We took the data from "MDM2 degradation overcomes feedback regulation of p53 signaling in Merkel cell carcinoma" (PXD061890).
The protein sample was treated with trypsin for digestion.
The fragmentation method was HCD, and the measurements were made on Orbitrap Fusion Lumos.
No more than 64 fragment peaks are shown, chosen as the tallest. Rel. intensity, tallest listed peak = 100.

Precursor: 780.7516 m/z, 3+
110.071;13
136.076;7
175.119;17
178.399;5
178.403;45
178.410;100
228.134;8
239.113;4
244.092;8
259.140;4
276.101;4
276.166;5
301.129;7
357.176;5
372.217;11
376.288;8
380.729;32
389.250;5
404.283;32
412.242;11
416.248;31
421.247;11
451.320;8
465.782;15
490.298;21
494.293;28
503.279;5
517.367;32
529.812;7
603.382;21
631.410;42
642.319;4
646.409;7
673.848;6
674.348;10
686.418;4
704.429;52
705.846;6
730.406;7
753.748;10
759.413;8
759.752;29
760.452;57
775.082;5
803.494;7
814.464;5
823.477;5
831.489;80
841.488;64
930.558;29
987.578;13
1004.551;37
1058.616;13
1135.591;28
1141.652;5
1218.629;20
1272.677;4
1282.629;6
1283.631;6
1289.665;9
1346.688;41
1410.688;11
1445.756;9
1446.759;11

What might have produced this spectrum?
[TMTpro]-VLNEAVGAM[Oxidation]MYHTITLTR
Posterior probability: 0.98

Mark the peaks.
H immonium	110.07
Y immonium	136.08
y1	175.12
int(LN)	228.13
int(HT)	239.11
int(NE)	244.09
y2-NH3	259.14
int(GAM[Oxidation])	276.10
y2	276.17
int(YH)	301.13
int(LNE)	357.18
a1	376.29
y3	389.25
b1	404.28
y7-H2O²⁺	412.24
y7²⁺	421.25
y4	490.30
b2	517.37
y5	603.38
b3	631.41
y12-CH4SO²⁺	673.85
y6-H2O	686.42
y6	704.43
y12²⁺	705.85
p-CH4SO³⁺	759.41
b4	760.45
p-NH3³⁺	775.08
a5	803.49
b5-NH3	814.46
y7-H2O	823.48
b5	831.49
y7	841.49
b6	930.56
b7	987.58
y8	1004.55
b8	1058.62
y9	1135.59
b9-CH4SO	1141.65
y10-CH4SO	1218.63
y10	1282.63
y10 13C	1283.63
y11-CH4SO	1289.67
y12-CH4SO	1346.69
y12	1410.69
y13-CH4SO	1445.76
y13-CH4SO 13C	1446.76